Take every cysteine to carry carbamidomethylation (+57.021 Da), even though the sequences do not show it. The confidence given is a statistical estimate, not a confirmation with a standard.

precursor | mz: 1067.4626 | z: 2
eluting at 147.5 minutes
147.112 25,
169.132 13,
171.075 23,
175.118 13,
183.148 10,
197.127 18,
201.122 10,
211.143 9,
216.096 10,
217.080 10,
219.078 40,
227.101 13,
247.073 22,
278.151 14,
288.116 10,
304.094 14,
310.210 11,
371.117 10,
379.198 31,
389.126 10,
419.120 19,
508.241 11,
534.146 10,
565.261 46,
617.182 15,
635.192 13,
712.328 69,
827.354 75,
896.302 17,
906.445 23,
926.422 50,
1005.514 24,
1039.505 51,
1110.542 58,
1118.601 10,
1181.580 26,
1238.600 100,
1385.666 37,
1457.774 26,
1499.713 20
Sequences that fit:
* DMGDDTNFGAALVDFGETMK, probability 0.99
Mods: none
Elemental formula: C90H136N22O34S2
Theoretical neutral mass: 2132.9031 Da
Backbone bonds with an ion: 18 of 19
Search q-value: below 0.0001
Protein: Endophilin-A (SH3GL1, A0A671WZX0)
Location: 103-122
Precursor neutral mass: 2132.911 Da
Order taken from the database: D1-M2
Fragment annotation: 147.112 y1; 278.151 y2; 379.198 y3; 508.241 y4; 565.261 y5; 712.328 y6; 827.354 y7; 926.422 y8; 1039.505 y9; 1110.542 y10; 1181.580 y11; 1238.600 y12; 1385.666 y13; 1499.713 y14; 247.073 b2; 304.094 b3; 419.120 b4; 534.146 b5; 635.192 b6; 896.302 b8; 617.182 b6-H2O; 219.078 a2; 216.096 int. TN; 217.080 int. DT; 288.116 int. GET; 389.126 int. GDDT

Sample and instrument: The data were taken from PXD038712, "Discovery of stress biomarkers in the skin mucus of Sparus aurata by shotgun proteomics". Sample source (organism): Sparus aurata. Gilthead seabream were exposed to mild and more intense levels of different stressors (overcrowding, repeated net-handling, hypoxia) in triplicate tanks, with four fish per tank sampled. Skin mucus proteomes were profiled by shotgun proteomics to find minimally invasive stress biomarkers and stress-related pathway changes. Recorded for this sample: material: skin mucus; treatment: hypoxia. Cleavage enzyme: trypsin. For these measurements the instrument was Q Exactive.